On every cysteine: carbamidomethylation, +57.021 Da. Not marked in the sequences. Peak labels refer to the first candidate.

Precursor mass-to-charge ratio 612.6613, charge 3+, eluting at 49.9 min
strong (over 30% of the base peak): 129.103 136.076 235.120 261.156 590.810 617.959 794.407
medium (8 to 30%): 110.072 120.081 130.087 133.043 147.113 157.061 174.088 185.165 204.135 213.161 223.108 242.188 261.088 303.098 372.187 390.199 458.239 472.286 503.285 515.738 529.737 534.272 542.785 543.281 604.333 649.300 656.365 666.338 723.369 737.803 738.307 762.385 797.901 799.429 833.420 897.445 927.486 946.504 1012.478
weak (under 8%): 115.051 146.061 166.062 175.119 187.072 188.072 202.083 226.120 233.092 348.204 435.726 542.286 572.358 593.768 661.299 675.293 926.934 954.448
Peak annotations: 110.072 [imm(H)], 129.103 [y1-H2O], 130.087 [y1-NH3], 133.043 [imm(C(cam))], 147.113 [y1], 242.188 [b2], 261.156 [y2], 348.204 [internal PHI], 534.272 [y4], 542.286 [y9(2+)], 542.785 [y9(2+) M+1], 590.810 [y10(2+)], 649.300 [y5], 656.365 [b6], 762.385 [y6], 797.901 [y14(2+)], 833.420 [y7], 946.504 [y8]
Top candidate: LKGEIDPHIALDLCNK (prob. 0.99)
Mods: only the fixed ones | Chemical formula: C80H134N22O25S | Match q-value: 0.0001 | Protein match: Platelet-activating factor acetylhydrolase (pla2g7, Q5RHM0) | Protein positions: 386-401 | Measured neutral mass: 1834.962 Da | Stretches of unproven order: L1-K2, G3-D6, L13-C14

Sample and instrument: Origin (species): Danio rerio. Recorded for this sample: material: gastrointestinal tract. The sample was digested using trypsin. Fragmentation: HCD; instrument: Q Exactive HF.